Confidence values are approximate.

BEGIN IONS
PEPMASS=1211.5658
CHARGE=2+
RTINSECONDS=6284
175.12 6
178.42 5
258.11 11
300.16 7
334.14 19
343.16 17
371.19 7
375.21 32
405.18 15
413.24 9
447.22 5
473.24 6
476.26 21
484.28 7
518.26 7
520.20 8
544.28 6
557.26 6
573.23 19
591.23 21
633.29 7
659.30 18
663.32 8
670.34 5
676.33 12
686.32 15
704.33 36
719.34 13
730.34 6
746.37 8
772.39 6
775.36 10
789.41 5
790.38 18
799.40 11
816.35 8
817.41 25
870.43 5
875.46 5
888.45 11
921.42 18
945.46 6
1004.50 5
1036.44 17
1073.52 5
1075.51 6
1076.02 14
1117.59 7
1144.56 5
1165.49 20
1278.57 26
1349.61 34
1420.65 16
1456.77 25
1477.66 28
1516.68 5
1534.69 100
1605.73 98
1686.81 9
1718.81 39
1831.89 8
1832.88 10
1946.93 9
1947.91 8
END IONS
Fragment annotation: 375.21 = y3, 719.34 = y6, 790.38 = y7, 921.42 = y8, 1036.44 = y9, 1165.49 = y10, 1278.57 = y11, 1349.61 = y12, 1420.65 = y13, 1477.66 = y14, 1534.69 = y15, 1605.73 = y16, 1718.81 = y17, 1831.89 = y18, 1946.93 = y19, 258.11 = b3, 405.18 = b4, 704.33 = b7, 817.41 = b8, 888.45 = b9, 945.46 = b10, 1073.52 = b12, 1144.56 = b13, 1516.68 = y15-18, 573.23 = b6-18, 686.32 = b7-18, 799.40 = b8-18, 870.43 = b9-18, 676.33 = a7, 789.41 = a8, 300.16 = int ADL, 334.14 = int GEF, 413.24 = int ADLL, 447.22 = int FADL
Call: AGEFADLLAGGAALEDMAQDTPMK - confident
Precursor error: -0.9 ppm; Bonds covered: 17 of 23; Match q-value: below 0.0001; Protein: Putative peptidyl-prolyl cis-trans isomerase (Pden_2133, A1B3Y1); Protein positions: 380-403; Residues the ladder does not order: A1-E3, Q19-T21, P22-K24

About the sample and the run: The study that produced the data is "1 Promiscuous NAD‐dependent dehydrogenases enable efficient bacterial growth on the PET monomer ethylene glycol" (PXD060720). This one is from Paracoccus denitrificans SD1. Recorded for this sample: material: cells. The protein sample was treated with trypsin for digestion. Acquisition: HCD on Orbitrap Exploris 480.